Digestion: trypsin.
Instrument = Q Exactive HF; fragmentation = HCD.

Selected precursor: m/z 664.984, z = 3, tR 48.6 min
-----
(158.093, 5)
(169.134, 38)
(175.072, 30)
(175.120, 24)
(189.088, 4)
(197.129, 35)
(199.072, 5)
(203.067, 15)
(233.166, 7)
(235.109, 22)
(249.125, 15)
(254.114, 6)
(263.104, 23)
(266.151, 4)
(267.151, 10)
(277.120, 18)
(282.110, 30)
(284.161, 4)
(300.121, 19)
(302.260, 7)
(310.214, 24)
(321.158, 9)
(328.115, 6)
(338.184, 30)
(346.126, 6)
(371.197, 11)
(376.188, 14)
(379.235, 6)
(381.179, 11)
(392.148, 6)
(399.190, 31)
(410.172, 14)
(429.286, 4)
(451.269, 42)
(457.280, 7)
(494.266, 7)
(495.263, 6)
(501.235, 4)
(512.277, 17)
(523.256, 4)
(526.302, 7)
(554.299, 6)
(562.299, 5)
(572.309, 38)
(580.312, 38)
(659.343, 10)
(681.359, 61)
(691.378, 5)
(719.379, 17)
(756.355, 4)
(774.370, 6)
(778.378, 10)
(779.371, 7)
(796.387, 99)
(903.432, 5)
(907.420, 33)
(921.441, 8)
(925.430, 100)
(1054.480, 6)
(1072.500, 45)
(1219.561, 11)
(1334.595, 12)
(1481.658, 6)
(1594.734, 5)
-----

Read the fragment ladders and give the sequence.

Taking the precursor at m/z 664.984 with its charge of 3+, we get a neutral mass of 1991.930 Da.

The y ladder begins at 19.018 (water plus a proton) and is read from the C-terminus:
y1 175.120: +156.102 = R
y2 338.184: +163.064 = Y
y3 451.269: +113.085 = L/I
y4 580.312: +129.043 = E
y5 681.359: +101.047 = T
y6 796.387: +115.028 = D
y7 925.430: +129.043 = E
y8 1072.500: +147.070 = F
y9 1219.561: +147.061 = F
y10 1334.595: +115.034 = D
y11 1481.658: +147.063 = F
What remains between the final y ion and the whole peptide (MH+)? 511.28 = a stretch that the mass alone does not identify

b series | from N-terminus | start H+ (1.007):
b2 203.067: +202.060 = a gap that could be A + M, or D + S
b3 300.121: +97.054 = P
b4 399.190: +99.069 = V
b5 512.277: +113.087 = L/I
b6 659.343: +147.066 = F
b7 774.370: +115.027 = D
b8 921.441: +147.071 = F

So far the sequence reads [gap 202.060]PVLFDFFEDTELYR, with masses in place of the unread parts. Each L may be isoleucine.

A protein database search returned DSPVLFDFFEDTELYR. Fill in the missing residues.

The gap of 202.060 is DS, calculated 202.059.
Peptide mass: 1991.915 Da (calculated).

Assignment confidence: almost certain, 99%
Annotated peaks:
y1-NH3 158.093
int PV-CO 169.134
a2 175.072
y1 175.120
int PV 197.129
b2 203.067
int FD-CO 235.109
int FE-CO 249.125
int FD 263.104
int SPV-H2O 266.151
int FE 277.120
b3-H2O 282.110
int SPV 284.161
b3 300.121
int PVL 310.214
y2-NH3 321.158
int EDT-H2O 328.115
y2 338.184
int EDT 346.126
a4 371.197
int LFD 376.188
b4-H2O 381.179
int FED 392.148
b4 399.190
int FDF 410.172
y3 451.269
int PVLF 457.280
b5-H2O 494.266
b5 512.277
int LFDF 523.256
y4-H2O 562.299
int PVLFD 572.309
y4 580.312
b6 659.343
y5 681.359
int PVLFDF 719.379
b7-H2O 756.355
b7 774.370
y6-H2O 778.378
y6 796.387
b8-H2O 903.432
y7-H2O 907.420
b8 921.441
y7 925.430
y8-H2O 1054.480
y8 1072.500
y9 1219.561
y10 1334.595
y11 1481.658